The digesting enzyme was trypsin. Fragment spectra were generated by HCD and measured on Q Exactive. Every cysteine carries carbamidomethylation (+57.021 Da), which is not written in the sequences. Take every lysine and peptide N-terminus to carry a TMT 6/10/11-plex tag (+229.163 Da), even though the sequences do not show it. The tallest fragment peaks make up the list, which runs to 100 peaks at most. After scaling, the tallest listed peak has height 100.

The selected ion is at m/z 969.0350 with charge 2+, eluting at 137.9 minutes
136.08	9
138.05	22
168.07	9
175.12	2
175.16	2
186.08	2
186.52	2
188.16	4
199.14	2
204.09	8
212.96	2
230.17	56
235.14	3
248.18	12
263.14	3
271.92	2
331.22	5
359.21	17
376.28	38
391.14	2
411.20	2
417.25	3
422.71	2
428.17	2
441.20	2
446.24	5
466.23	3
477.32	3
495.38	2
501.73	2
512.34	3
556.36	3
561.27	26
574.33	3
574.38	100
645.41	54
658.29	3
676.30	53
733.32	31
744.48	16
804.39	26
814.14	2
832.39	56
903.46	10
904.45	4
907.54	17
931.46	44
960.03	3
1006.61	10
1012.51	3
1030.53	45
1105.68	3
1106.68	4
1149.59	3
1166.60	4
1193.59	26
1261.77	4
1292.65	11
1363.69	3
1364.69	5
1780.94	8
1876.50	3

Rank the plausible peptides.
ESDDGVVVYVAPTK [0.99]

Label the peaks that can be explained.
136.08: Imm-Y, 199.14: int(VV), 230.17: intact tag, 235.14: int(VY-CO), 263.14: int(VY), 331.22: a1, 359.21: b1, 376.28: y1, 446.24: b2, 477.32: y2, 556.36: y3-H2O, 561.27: b3, 574.38: y3, 645.41: y4, 658.29: b4-H2O, 676.30: b4, 733.32: b5, 744.48: y5, 804.39: a6, 832.39: b6, 903.46: a7, 907.54: y6, 931.46: b7, 960.03: precursor-H2O(2+), 1006.61: y7, 1012.51: b8-H2O, 1030.53: b8, 1105.68: y8, 1106.68: y8 M+1, 1193.59: b9, 1261.77: y10, 1292.65: b10, 1363.69: b11, 1364.69: b11 M+1

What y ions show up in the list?
y1, y2, y3, y4, y5, y6, y7, y8 and y10.